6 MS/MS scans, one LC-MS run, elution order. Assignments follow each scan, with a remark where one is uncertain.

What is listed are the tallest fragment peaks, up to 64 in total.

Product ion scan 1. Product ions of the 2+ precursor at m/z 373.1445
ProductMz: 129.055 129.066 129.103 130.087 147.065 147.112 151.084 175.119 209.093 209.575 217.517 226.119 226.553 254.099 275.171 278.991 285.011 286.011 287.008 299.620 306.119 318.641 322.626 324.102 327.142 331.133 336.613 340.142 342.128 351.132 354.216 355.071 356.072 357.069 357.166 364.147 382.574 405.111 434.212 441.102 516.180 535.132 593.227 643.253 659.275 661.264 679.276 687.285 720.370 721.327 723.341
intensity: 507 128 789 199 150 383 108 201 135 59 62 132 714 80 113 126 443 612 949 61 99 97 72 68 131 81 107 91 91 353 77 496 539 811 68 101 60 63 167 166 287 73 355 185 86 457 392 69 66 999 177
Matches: unidentified

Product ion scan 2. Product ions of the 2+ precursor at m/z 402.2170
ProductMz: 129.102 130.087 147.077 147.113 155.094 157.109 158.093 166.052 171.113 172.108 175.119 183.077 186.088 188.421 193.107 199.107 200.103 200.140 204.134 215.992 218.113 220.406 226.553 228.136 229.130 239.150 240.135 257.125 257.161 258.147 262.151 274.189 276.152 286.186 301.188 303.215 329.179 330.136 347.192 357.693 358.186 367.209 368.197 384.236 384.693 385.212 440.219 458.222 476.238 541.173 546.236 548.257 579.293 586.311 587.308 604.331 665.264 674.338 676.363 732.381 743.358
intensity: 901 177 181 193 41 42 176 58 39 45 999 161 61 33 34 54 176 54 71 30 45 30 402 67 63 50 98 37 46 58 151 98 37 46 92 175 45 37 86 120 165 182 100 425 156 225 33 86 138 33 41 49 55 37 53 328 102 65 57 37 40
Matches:
#1 AQKEAEK, probability 0.95
Identified fragments: y1-H2O 129.102, y5 604.331, y1 147.113, y1-NH3 130.087, b2 200.103, y6-NH3++ 358.186, b2-NH3 183.077, y4 476.238, y6-H2O++ 357.693, y3 347.192, y4-H2O 458.222, y2-H2O 258.147, y5-NH3 587.308, y3-H2O 329.179, a2 172.108, y5-H2O 586.311, y6 732.381, y2 276.152, b4-NH3 440.219

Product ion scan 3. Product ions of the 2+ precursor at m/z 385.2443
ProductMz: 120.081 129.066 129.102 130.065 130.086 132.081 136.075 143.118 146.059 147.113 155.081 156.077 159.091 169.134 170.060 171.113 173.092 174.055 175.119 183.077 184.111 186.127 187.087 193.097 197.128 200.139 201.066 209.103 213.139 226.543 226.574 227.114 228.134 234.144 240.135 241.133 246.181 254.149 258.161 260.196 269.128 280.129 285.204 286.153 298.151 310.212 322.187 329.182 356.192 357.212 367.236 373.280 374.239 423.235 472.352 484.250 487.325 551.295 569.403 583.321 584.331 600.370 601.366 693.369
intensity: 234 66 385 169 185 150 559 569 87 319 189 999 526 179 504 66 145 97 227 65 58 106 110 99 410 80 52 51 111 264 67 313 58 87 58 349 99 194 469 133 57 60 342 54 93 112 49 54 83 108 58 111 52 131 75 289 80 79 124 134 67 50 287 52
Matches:
#1 EAPVILK, probability 0.90
Identified fragments: y1-H2O 129.102, y5++ 285.204, y1 147.113, y1-NH3 130.086, a2 173.092, y2 260.196, y5 569.403, y3 373.280, y4 472.352, b2-H2O 183.077, b3-H2O 280.129

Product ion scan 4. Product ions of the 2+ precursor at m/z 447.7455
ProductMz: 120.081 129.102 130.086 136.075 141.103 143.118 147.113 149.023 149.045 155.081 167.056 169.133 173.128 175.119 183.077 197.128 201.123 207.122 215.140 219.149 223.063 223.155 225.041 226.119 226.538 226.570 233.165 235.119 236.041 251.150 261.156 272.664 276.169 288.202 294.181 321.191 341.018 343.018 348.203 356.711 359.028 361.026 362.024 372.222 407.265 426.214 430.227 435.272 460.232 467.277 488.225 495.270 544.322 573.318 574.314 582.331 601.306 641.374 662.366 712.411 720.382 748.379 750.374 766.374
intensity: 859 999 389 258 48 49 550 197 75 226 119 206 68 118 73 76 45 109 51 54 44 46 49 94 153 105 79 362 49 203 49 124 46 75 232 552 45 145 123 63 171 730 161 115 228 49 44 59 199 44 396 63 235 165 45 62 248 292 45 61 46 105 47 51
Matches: unknown

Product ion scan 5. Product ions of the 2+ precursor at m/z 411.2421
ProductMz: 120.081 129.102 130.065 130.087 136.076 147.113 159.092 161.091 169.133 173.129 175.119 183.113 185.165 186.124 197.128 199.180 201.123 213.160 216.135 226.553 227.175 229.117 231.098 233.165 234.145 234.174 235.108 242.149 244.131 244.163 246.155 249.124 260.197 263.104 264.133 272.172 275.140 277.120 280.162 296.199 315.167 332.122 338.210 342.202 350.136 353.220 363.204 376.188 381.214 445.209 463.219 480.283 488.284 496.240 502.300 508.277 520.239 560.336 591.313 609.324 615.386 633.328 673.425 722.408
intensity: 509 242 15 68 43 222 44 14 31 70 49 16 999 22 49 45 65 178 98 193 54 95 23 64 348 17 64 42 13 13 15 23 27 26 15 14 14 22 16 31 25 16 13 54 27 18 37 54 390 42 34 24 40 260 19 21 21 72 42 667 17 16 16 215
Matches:
#1 VILDFSK, probability 0.98
Identified fragments: a2 185.165, y5 609.324, F immonium 120.081, y3 381.214, y2 234.145, y4 496.240, y1-H2O 129.102, y1 147.113, y6 722.408, b2 213.160, y2-H2O 216.135, LD internal 229.117, y1-NH3 130.087, LD-CO internal 201.123, FS internal 235.108, ILD internal 342.202, IL internal 227.175, LDF internal 376.188, IL-CO internal 199.180, y5-H2O 591.313, y3-H2O 363.204, LDFS internal 463.219, DFS internal 350.136, DF internal 263.104, DFS-H2O internal 332.122

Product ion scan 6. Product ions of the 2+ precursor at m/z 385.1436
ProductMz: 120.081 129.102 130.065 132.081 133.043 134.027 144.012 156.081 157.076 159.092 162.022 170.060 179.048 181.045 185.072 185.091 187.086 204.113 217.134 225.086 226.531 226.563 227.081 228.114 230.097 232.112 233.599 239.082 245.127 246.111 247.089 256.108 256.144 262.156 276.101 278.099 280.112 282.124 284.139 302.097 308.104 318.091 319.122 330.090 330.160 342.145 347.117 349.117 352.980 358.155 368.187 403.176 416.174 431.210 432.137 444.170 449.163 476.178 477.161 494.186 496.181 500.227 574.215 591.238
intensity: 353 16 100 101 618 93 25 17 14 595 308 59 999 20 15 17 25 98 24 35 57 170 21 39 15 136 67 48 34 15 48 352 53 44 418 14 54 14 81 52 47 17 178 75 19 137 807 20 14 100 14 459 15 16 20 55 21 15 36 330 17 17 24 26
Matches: no confident match

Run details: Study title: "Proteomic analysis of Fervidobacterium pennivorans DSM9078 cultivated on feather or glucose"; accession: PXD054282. Sample origin: Fervidobacterium pennivorans DSM 9078. The sample: strain: DSM 9078; genome: CP003260. Protease for the digest: trypsin. Tandem mass spectra were obtained on Orbitrap Exploris 480.